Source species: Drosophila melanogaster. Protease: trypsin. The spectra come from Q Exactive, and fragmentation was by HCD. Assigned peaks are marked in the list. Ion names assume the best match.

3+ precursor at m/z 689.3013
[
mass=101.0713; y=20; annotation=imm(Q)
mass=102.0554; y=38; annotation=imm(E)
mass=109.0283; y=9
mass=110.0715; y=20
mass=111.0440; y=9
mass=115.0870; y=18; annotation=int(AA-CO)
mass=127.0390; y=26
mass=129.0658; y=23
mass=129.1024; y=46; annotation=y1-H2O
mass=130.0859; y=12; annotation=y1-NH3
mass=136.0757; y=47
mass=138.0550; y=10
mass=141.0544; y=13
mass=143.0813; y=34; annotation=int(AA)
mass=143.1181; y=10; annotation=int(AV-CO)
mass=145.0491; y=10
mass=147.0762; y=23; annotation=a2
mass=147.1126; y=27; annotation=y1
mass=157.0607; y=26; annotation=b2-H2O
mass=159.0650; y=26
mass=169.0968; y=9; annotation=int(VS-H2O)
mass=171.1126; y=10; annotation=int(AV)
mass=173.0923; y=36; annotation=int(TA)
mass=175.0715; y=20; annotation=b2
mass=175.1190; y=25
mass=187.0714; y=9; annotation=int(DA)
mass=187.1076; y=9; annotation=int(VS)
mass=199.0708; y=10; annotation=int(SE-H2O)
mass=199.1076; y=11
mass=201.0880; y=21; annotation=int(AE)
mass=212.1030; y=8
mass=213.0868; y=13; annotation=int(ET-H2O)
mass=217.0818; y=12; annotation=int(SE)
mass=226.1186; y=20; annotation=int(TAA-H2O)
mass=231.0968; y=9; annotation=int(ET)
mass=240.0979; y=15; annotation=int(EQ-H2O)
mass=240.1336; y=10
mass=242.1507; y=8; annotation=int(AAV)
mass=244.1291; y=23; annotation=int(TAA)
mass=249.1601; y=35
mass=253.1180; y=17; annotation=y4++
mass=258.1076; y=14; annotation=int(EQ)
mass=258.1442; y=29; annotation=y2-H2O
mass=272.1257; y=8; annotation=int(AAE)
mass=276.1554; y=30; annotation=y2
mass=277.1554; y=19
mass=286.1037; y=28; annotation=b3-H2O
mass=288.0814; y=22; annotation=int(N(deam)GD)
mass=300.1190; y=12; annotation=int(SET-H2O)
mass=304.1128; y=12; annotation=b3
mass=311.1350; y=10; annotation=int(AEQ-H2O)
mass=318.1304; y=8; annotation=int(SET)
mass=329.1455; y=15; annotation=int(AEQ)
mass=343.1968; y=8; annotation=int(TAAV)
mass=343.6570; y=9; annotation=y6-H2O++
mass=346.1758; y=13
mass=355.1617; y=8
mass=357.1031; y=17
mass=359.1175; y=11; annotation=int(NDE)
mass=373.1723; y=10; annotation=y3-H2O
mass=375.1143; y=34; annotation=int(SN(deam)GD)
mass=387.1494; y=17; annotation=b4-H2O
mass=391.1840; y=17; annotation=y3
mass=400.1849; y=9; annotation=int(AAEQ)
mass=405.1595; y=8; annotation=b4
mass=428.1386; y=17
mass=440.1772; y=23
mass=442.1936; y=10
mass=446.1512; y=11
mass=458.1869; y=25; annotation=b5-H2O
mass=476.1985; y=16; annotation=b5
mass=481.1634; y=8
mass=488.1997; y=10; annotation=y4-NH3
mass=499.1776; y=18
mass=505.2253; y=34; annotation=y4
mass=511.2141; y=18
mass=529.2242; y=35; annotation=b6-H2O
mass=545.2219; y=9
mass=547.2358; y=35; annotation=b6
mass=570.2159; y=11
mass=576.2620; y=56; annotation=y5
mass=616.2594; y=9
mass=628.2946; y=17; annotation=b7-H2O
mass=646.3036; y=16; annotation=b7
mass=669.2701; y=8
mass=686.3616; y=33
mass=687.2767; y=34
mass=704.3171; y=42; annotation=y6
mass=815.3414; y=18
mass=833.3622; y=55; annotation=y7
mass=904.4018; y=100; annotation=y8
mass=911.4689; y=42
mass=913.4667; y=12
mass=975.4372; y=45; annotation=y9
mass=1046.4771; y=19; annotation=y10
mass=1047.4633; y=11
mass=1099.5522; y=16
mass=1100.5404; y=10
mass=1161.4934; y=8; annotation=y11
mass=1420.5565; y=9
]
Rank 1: SSETAAVSN(deam)GDAAAEQANDEK 70%; alternatively SSETAAVSNGDAAAEQANDEK selected as M+1 25%
A deamidated peptide is hard to tell from a heavier isotope of the unmodified one.
Precursor neutral mass: 2064.882 Da